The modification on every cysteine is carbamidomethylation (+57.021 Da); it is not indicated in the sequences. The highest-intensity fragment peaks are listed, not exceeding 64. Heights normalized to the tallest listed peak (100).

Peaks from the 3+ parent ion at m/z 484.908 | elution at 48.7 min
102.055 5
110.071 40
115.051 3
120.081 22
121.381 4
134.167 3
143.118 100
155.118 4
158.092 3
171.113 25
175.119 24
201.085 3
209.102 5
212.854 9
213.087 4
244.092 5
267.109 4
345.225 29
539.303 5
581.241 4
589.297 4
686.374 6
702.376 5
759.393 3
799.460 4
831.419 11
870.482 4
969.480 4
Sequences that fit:
1) GLGGEAHELEDGIR | very likely
Modifications: none
Calculated monoisotopic mass: 1451.7005 Da
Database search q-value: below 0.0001
Labelled peaks: 175.119 -> y1; 345.225 -> y3; 589.297 -> y5; 702.376 -> y6; 831.419 -> y7; 171.113 -> b2; 158.092 -> y1-NH3; 143.118 -> a2; 115.051 -> GG internal; 201.085 -> EA internal; 209.102 -> AH internal; 244.092 -> GGE internal; 267.109 -> HE internal; 102.055 -> immonium E; 110.071 -> immonium H

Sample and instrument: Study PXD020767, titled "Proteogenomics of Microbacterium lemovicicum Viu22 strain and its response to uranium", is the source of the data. The sample originates from Microbacterium sp. LEw-1055. Proteolysis: trypsin. Instrument: Q Exactive HF.